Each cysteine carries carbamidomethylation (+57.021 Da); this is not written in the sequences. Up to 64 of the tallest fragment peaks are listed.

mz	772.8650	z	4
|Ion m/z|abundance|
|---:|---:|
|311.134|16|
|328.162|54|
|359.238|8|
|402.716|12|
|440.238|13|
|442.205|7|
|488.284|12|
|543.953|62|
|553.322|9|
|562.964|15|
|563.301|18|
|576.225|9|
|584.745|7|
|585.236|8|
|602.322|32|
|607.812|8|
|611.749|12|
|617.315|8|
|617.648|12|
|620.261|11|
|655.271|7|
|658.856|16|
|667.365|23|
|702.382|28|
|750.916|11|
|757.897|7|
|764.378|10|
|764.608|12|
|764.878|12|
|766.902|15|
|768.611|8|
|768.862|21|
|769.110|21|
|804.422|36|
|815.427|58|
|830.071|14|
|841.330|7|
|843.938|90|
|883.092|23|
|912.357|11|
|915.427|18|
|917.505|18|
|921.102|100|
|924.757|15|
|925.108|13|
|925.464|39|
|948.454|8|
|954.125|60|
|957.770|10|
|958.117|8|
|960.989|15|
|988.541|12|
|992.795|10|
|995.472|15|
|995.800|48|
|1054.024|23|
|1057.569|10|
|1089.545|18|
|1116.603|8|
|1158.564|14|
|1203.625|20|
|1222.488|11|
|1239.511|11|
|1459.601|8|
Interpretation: NNVNCTAHAGEAYGPESISQAIHNLGAHR (confidence 99%)
Modifications: only the fixed ones | Chemical formula: C128H198N44O44S | Mass error: -0.7 ppm | Bond coverage: 20 of 28 | Source protein: adenosine deaminase (add, Q1DC52) | Location: 193-221 | Species: Myxococcus xanthus | Observed mass: 3087.431 Da
Fragment matches: 311.134 is b3-NH3 | 328.162 is b3 | 402.716 is y7^2 | 440.238 is y4 | 442.205 is b4 | 543.953 is y15^3 | 553.322 is y5 | 562.964 is y16^3 | 563.301 is y16^3 iso1 | 576.225 is b11-NH3^2 | 584.745 is b11^2 | 602.322 is y11^2 | 611.749 is b12-NH3^2 | 617.315 is y17^3 | 617.648 is y17^3 iso1 | 620.261 is b12^2 | 658.856 is y12^2 | 667.365 is y6 | 702.382 is y13^2 | 757.897 is y14-H2O^2 | 766.902 is y14^2 | 768.611 is parent-NH3^4 | 768.862 is parent-NH3^4 iso1 | 769.110 is parent-NH3^4 iso2 | 804.422 is y7 | 815.427 is y15^2 | 843.938 is y16^2 | 883.092 is y25^3 | 917.505 is y8 | 921.102 is y26^3 | 925.464 is y17^2 | 954.125 is y27^3 | 960.989 is y18^2 | 988.541 is y9 | 1054.024 is y20^2 | 1089.545 is y21^2 | 1116.603 is y10 | 1203.625 is y11 | 1222.488 is b12-NH3 | 1239.511 is b12 | 1459.601 is b14

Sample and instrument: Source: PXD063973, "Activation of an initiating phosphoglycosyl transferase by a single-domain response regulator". Sample source (organism): Myxococcus xanthus DK 1622. Conditions of this sample: strain: DK1622 background; material: cells. The peptides come from proteins digested with trypsin. For these measurements the instrument was Orbitrap Exploris 480 and fragmentation was done by HCD.